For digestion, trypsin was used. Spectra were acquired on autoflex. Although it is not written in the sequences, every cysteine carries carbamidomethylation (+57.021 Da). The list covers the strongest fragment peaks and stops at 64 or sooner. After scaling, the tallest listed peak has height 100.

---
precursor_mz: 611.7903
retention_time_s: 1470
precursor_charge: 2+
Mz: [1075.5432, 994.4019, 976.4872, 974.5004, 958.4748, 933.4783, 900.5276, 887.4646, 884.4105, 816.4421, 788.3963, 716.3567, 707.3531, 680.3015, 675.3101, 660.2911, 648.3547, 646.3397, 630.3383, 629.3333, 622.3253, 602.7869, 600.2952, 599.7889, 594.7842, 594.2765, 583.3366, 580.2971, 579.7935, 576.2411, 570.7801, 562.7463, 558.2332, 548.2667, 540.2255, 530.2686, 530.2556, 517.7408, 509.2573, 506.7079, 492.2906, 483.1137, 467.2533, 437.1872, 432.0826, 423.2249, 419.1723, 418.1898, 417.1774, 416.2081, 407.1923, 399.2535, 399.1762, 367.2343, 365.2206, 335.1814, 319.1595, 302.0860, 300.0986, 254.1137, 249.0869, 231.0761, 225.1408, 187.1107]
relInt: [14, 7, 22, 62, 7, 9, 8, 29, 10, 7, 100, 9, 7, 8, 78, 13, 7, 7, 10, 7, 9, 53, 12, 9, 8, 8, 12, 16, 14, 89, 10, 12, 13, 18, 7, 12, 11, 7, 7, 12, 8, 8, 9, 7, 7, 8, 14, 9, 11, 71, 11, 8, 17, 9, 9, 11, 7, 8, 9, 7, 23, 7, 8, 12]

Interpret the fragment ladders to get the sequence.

Precursor at m/z 611.7903 and 2+, hence neutral mass 1221.566 Da.

y ladder from the C-terminus, baseline water + proton = 19.018:
y ion 319.1595: +300.1417 = perhaps H + Y, or N + W (order unknown)
y ion 416.2081: +97.0486 = P
y ion 576.2411: +160.0330 = C(+57.02)
y ion 675.3101: +99.0690 = V
y ion 788.3963: +113.0862 = L/I
y ion 887.4646: +99.0683 = V
y ion 974.5004: +87.0358 = S
y ion 1075.5432: +101.0428 = T
Last y ion to MH+: 147.03 = M(+15.99)

b ions, from the N-terminus, starting at a proton (1.007):
b2 249.0869: +248.0796 = perhaps M(+15.99) + T (order unknown)
b ion 548.2667: +299.1798 = perhaps L/I + W (order unknown)

Reading, N- to C-terminus: M[Oxidation]TSVLVCP[300.1417 Da] (unresolved stretches are given as masses). Mass does not tell L from I, so L stands for either.

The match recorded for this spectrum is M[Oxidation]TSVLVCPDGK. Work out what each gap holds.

300.1417: DGK, 300.143 by calculation
The peptide's calculated mass is 1221.573 Da.

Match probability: 99%
Fragment matches: 187.1107 y2-NH3, 231.0761 b2-H2O, 249.0869 b2, 319.1595 y3, 416.2081 y4, 417.1774 b4-H2O, 530.2686 b5-H2O, 548.2667 b5, 558.2332 y5-H2O, 576.2411 y5, 579.7935 prec-CH4SO++, 580.2971 prec-CH4SO++ iso1, 602.7869 prec-H2O++, 629.3333 b6-H2O, 675.3101 y6, 788.3963 y7, 887.4646 y8, 974.5004 y9, 1075.5432 y10